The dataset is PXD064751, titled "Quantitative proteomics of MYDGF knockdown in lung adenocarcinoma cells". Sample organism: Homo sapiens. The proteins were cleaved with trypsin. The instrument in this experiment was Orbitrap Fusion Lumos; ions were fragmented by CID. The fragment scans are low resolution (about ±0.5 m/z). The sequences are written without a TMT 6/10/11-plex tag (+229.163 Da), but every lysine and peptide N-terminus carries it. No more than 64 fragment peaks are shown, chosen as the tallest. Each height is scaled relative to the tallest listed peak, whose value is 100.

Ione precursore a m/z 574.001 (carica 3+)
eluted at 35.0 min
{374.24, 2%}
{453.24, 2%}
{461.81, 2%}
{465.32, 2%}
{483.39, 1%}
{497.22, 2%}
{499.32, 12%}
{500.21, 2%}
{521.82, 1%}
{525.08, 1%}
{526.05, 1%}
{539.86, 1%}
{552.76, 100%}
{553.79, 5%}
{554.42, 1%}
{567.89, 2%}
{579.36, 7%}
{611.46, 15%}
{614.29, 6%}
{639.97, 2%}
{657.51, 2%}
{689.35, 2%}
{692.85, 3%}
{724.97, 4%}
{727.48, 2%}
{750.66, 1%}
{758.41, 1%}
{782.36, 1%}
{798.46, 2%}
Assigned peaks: 614.29: y6; 461.81: b5++; 497.22: b6++ +A; 724.97: b11++; 499.32: y5 or b2; 611.46: y11++ or b8++
Rank 1: RLLYM[Oxidation]AIDGVAPR
Conf.: firm
Modified residues: oxidation on M5 | Theoretical neutral mass: 1718.9705 Da | Bonds covered: 4 of 12 | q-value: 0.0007 | Protein match: 5'-3' exoribonuclease 2 (XRN2, Q9H0D6) | Protein positions: 96-108 | Protein's organism: Homo sapiens | Precursor neutral mass: 1718.981 Da